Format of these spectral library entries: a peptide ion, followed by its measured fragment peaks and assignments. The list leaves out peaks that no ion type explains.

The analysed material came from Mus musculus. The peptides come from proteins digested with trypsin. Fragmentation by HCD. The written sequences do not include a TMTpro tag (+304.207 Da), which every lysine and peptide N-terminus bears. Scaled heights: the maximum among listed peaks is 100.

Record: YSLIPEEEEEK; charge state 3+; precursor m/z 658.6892
136.0757;3.93 = immonium Y
199.1078;23.47 = int. PE-CO
227.1027;38.38 = int. PE
231.0977;4.80 = int. EE-CO
241.0820;13.01 = int. EE-H2O
259.0925;10.90 = int. EE
281.6798;4.30 = y2-H2O 2+
305.2141;6.48 = tag ion
338.1343;2.21 = int. PEE-H2O
356.1453;28.12 = int. PEE
370.1244;4.23 = int. EEE-H2O
388.1351;4.00 = int. EEE
440.2839;2.62 = a1
451.3201;50.34 = y1
468.2779;13.57 = b1
485.1879;15.00 = int. PEEE
527.3146;2.20 = a2
537.2994;6.41 = b2-H2O
555.3101;34.42 = b2
562.3524;7.78 = y2-H2O
580.3630;36.30 = y2
588.2911;5.62 = y7-H2O 2+
597.2966;12.04 = y7 2+
614.2306;5.98 = int. PEEEE
640.3994;17.80 = a3
650.3832;13.92 = b3-H2O
668.3940;100.00 = b3
691.3952;5.79 = y3-H2O
709.4052;25.54 = y3
743.2714;1.74 = int. PEEEEE
753.4832;14.40 = a4
781.4778;82.67 = b4
820.4366;5.44 = y4-H2O
838.4476;15.20 = y4
949.4807;5.55 = y5-H2O
967.4908;15.38 = y5
1007.5735;3.41 = b6
1078.5229;3.53 = y6-H2O
1096.5334;6.76 = y6
1193.5861;10.34 = y7
Confidence: 0.99

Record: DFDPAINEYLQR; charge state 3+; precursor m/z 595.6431
120.0807;4.14 = immonium F
136.0757;5.29 = immonium Y
141.1022;5.65 = int. PA-CO
158.0924;2.34 = y1-NH3
169.0971;6.46 = int. PA
175.1189;14.42 = y1
216.0978;1.91 = int. NE-CO
226.0822;2.31 = int. NE-H2O
228.1342;2.62 = int. IN
242.1499;1.87 = int. LQ
244.0928;5.36 = int. NE
286.1510;5.38 = y2-NH3
303.1776;6.48 = y2
357.1766;1.55 = int. INE
399.2350;2.86 = y3-NH3
407.1562;5.17 = int. NEY
416.2616;8.39 = y3
420.2428;10.41 = b1
520.2403;1.61 = int. INEY
539.3160;1.96 = a2
562.2977;1.47 = y4-NH3
567.3120;12.18 = b2
579.3250;19.63 = y4
664.3290;1.75 = b3-H2O
682.3387;100.00 = b3
690.3575;2.43 = y5-H2O
708.3674;14.53 = y5
779.3915;5.80 = b4
804.4017;1.45 = y6-H2O
805.3835;8.65 = y6-NH3
822.4092;54.83 = y6
850.4288;42.14 = b5
918.4679;4.96 = y7-NH3
935.4944;22.75 = y7
963.5132;2.52 = b6
989.5049;2.50 = y8-NH3
1006.5321;6.51 = y8
1103.5845;2.81 = y9
Confidence: 0.99

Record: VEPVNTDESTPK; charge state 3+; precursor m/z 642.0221
169.1334;3.71 = int. PV-CO
171.0764;7.06 = int. ST-H2O
188.1029;3.26 = int. NT-CO
189.0872;2.76 = int. ST
197.1284;2.42 = int. PV
198.0873;5.58 = int. NT-H2O
199.0714;5.16 = int. TD-H2O
216.0979;13.54 = int. NT
217.0819;9.81 = int. TD
245.0768;5.88 = int. DE
274.6906;26.17 = y2 2+
305.2154;3.43 = tag ion
311.1714;6.72 = int. PVN
313.1142;4.88 = int. NTD-H2O
325.2143;1.69 = y3 2+
331.1248;4.05 = int. NTD
346.1242;4.23 = int. TDE
376.2896;2.93 = a1
404.2838;16.31 = b1
451.3213;20.69 = y1
460.1673;2.69 = int. NTDE
505.3317;2.39 = a2
515.3176;2.15 = b2-H2O
527.2471;3.12 = int. PVNTD
533.3268;72.02 = b2
548.3741;100.00 = y2
630.3800;9.86 = b3
649.4219;7.12 = y3
701.4536;11.66 = a4
711.4388;2.68 = b4-H2O
729.4481;56.79 = b4
736.4527;7.87 = y4
815.4972;1.89 = a5
843.4914;19.35 = b5
865.4962;2.87 = y5
944.5432;3.82 = b6
1059.5667;6.84 = b7
1188.6035;2.47 = b8
Confidence: 0.99

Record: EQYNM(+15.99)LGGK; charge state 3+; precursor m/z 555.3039
136.0757;41.87 = immonium Y
233.1318;6.64 = int. M(+15.99)L-CO
261.1265;2.21 = int. M(+15.99)L
262.0855;5.64 = int. NM(+15.99)
278.1134;9.19 = int. YN
305.2143;6.98 = tag ion
434.2570;22.00 = b1
451.3203;12.33 = y1
508.3416;28.20 = y2
533.9713;3.15 = precursor-CH4SO 3+
534.3193;3.17 = a2
544.3064;3.03 = b2-H2O
562.3159;54.74 = b2
565.3632;100.00 = y3
678.4472;22.06 = y4
697.3842;7.18 = a3
707.3688;2.32 = b3-H2O
725.3792;34.55 = b3
761.4852;2.14 = y5-CH4SO
811.4241;2.91 = a4
822.3973;2.39 = b4-NH3
839.4219;38.50 = b4
922.4589;4.63 = b5-CH4SO
986.4579;6.86 = b5
Confidence: 0.99